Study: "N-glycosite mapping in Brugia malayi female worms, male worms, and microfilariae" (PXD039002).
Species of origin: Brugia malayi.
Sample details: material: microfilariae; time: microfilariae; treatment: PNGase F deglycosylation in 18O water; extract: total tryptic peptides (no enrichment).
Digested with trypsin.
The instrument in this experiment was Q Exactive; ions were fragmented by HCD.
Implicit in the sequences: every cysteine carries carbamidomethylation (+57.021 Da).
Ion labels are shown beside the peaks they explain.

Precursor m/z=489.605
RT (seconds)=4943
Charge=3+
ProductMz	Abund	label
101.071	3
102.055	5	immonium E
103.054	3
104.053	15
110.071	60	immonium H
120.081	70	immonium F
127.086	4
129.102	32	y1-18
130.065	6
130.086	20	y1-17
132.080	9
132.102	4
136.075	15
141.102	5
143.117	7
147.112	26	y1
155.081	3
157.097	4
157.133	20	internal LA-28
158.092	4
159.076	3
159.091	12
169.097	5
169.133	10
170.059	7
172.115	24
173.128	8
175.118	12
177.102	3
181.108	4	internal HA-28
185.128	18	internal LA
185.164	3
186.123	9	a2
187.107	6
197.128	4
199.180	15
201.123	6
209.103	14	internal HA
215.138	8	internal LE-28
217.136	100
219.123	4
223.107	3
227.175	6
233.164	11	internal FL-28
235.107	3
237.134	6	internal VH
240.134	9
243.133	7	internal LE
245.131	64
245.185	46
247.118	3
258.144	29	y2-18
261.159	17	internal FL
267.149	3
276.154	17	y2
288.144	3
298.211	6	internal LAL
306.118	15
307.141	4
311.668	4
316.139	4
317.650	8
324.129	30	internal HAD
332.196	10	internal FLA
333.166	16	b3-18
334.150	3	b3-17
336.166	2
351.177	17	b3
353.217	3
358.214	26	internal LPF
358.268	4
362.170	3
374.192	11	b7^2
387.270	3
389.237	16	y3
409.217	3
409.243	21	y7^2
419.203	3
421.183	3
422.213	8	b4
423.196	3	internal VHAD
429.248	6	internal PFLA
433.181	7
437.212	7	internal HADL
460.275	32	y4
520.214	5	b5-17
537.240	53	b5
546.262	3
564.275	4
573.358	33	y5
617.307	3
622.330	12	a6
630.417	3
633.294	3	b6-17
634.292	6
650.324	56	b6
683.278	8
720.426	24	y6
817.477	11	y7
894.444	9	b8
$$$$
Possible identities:
1) NVHADLPFLALEK 99%
Modified residues: none; Chemical formula: C68H107N17O19; Monoisotopic mass: 1465.7929 Da; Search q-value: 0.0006; Protein's organism: Brugia malayi; Observed mass: 1465.793 Da; Cleavage: one end was not made by the enzyme